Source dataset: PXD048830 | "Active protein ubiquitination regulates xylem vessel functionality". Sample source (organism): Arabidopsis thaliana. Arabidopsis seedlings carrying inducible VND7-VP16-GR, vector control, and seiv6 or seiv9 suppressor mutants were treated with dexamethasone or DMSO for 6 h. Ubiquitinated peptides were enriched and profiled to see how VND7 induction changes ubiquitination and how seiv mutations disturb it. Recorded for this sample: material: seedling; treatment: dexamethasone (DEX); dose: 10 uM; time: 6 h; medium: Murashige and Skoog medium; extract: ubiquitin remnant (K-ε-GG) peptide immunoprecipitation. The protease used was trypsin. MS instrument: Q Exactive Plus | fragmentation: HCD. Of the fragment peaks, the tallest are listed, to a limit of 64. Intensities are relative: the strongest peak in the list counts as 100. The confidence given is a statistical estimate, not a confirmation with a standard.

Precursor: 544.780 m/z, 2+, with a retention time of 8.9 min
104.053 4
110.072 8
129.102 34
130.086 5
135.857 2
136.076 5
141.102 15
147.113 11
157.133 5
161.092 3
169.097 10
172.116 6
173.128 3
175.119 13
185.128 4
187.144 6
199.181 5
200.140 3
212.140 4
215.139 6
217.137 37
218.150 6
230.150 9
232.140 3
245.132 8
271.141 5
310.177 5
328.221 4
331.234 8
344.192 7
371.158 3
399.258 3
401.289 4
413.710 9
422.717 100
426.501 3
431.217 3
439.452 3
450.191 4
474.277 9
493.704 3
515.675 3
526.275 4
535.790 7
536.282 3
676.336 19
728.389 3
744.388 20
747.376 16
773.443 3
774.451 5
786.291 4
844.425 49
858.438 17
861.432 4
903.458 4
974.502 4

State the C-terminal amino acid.
Arginine (R).

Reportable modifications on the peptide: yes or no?
Yes, report a diglycine remnant of ubiquitin on K7.

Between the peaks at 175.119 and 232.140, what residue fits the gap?
The gap is 57.021, which matches glycine (G), residue mass 57.021.

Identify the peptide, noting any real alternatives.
{"MIPASDK[+114.0429]GR": "firm"}

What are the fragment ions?
y1 (175.119); y2 (232.140); y3 (474.277); y5 (676.336); y6 (747.376); y7 (844.425); y7²⁺ (422.717); b2 (245.132); y7-H2O²⁺ (413.710); a2 (217.137); PA-CO internal (141.102); PA internal (169.097); PASD internal (371.158); M immonium (104.053)

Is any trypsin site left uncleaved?
None were missed.

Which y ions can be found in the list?
y1, y2, y3, y5, y6 and y7.